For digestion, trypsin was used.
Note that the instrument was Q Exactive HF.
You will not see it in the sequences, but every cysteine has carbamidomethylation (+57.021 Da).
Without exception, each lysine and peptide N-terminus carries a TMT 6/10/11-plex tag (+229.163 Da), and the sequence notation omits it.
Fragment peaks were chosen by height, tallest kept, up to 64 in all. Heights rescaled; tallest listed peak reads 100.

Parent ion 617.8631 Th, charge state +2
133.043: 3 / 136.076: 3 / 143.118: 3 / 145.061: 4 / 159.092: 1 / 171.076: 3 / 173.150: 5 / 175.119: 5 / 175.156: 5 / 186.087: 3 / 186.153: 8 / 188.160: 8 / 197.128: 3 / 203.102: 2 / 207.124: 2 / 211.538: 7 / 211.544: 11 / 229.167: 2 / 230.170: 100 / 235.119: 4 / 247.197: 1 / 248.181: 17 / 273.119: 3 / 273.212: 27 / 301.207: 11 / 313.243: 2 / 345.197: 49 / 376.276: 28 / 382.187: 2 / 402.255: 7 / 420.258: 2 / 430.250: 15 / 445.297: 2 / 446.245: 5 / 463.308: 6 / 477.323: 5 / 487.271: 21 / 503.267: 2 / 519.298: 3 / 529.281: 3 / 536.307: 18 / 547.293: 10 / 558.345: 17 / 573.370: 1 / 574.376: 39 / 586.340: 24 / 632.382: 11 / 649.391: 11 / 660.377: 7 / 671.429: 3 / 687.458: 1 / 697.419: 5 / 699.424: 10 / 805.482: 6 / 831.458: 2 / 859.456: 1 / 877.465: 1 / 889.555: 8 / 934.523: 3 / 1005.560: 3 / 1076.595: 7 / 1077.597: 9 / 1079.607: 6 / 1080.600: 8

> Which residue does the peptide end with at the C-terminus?
K = lysine.

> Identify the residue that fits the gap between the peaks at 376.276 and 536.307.
It works out to 160.031, which fits cysteine (C) with carbamidomethylation (residue mass 160.031).

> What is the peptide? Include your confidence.
AEGVICK 99%

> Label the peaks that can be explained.
- 376.276: y1
- 536.307: y2
- 649.391: y3
- 805.482: y5
- 934.523: y6
- 301.207: b1
- 430.250: b2
- 487.271: b3
- 586.340: b4
- 699.424: b5
- 859.456: b6
- 273.212: a1
- 402.255: a2
- 558.345: a4
- 671.429: a5
- 831.458: a6
- 133.043: imm C(cam)
- 230.170: intact tag

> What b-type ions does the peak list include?
b1, b2, b3, b4, b5 and b6.

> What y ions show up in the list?
y1, y2, y3, y5 and y6.

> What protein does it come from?
Retinol-binding protein 1 (Rbp1, Q00915), residues 122 to 128.